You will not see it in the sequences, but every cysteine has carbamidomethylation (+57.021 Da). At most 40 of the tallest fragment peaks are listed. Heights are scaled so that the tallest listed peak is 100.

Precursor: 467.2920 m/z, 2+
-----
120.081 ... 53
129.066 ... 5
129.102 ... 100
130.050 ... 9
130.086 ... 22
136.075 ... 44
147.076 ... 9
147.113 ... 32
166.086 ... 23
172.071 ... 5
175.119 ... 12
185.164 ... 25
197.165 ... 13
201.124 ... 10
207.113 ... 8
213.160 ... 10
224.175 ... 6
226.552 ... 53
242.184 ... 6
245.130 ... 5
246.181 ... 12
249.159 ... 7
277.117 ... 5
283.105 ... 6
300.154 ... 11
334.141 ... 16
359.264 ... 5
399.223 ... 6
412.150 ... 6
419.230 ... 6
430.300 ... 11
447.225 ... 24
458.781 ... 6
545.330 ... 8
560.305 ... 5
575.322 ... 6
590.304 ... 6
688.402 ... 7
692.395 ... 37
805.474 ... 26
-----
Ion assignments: 129.102 (y(1)-18); 120.081 (immonium F); 692.395 (y(6)); 147.113 (y(1)); 805.474 (y(7)); 447.225 (internal LFDA); 130.086 (y(1)-17); 334.141 (internal FDA); 246.181 (y(2)); 300.154 (internal DAL); 430.300 (y(4)); 545.330 (y(5)); 688.402 (b(6)); 575.322 (b(5)); 224.175 (b(2)-18); 242.184 (b(2)); 458.781 (precursor-17^2); 399.223 (internal DALV); 359.264 (y(3))
Sequence: KLFDALVK [very high]
PTMs: none; Chemical formula: C45H76N10O11; Precursor mass error: -0.1 ppm; Share of listed intensity explained: 59%; Cleavages seen: 7 of 7; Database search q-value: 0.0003; Protein match: dITP/XTP pyrophosphatase (rdgB, A0ABX5QTD8); Organism: Fervidobacterium changbaicum; Stretches of unproven order: none

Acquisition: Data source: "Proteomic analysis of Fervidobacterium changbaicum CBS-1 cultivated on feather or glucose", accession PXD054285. organism=Fervidobacterium changbaicum. The sample: strain: CBS-1; genome: CP026721. The digesting enzyme was trypsin. Acquisition instrument: Orbitrap Exploris 480.